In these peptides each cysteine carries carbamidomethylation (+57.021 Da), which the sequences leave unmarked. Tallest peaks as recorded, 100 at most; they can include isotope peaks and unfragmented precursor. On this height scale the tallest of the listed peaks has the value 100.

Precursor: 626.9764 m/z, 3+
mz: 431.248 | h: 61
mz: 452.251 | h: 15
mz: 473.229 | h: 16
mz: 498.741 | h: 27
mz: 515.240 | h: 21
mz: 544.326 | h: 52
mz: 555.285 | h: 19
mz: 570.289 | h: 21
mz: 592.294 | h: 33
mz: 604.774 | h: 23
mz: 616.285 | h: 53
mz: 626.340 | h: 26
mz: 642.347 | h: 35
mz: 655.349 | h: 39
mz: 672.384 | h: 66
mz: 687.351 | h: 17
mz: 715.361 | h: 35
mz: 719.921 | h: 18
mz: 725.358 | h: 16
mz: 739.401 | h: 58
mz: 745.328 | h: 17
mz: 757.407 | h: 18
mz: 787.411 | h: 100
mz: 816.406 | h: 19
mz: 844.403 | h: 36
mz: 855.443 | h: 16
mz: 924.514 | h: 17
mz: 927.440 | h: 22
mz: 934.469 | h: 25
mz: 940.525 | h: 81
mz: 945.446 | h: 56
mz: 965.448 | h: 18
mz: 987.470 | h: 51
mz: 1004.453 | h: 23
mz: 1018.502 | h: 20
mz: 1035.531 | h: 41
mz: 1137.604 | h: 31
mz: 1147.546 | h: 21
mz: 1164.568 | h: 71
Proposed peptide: RP[+15.9949]GGMTVETFDQLQQR (leaning) or RPGGM[+15.9949]TVETFDQLQQR (doubtful)
The doubt is over which residue is modified.
Fragment ions, assuming the first: 787.411 -> y6, 1164.568 -> y9, 672.384 -> y5, 945.446 -> b9, 616.285 -> b6, 544.326 -> y4, 1035.531 -> y8, 655.349 -> y5-NH3, 844.403 -> b8, 715.361 -> b7, 934.469 -> y7, 927.440 -> b9-H2O, 1147.546 -> y9-NH3, 515.240 -> b5, 1018.502 -> y8-NH3, 816.406 -> a8, 473.229 -> b9++

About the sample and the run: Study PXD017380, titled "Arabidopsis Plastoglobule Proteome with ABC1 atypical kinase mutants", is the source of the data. The sample was taken from Arabidopsis thaliana. Sample details: strain: Col-0; time: 2.5 weeks growth; medium: soil, 16 hour photoperiod. Protease used: trypsin. These spectra were measured on Q Exactive.